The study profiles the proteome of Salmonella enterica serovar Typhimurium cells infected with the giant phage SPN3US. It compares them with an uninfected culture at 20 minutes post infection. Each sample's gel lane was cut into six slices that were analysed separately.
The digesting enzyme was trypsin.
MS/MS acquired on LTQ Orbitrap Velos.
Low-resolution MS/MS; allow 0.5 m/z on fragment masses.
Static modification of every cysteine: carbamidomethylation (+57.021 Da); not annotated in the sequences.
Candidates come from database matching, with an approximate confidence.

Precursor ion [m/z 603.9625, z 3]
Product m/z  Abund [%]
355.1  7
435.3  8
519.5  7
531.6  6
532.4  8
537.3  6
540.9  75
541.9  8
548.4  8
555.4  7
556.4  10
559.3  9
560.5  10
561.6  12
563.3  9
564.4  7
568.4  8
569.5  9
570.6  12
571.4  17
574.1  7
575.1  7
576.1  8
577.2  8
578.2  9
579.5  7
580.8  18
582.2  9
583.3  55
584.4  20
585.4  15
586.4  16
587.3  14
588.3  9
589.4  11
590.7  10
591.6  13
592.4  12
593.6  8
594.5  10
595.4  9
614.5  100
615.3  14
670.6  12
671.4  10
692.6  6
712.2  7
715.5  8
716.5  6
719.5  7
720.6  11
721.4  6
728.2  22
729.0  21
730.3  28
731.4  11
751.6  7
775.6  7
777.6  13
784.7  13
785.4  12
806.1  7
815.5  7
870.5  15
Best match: GALLDLFPM[+15.9949]GSEQPYR
Confidence: medium, 65%
Next best: GALLDLFP[+15.9949]MGSEQPYR (very low, 5%)
Precursor neutral mass: 1808.866 Da
Matched peaks, assuming the first:
ion	m/z
b4	355.1
y3	435.3
y9++	540.9
y4	563.3
b6	583.3
b6 13C	584.4
y10++	614.5
b7	730.3
b7 13C	731.4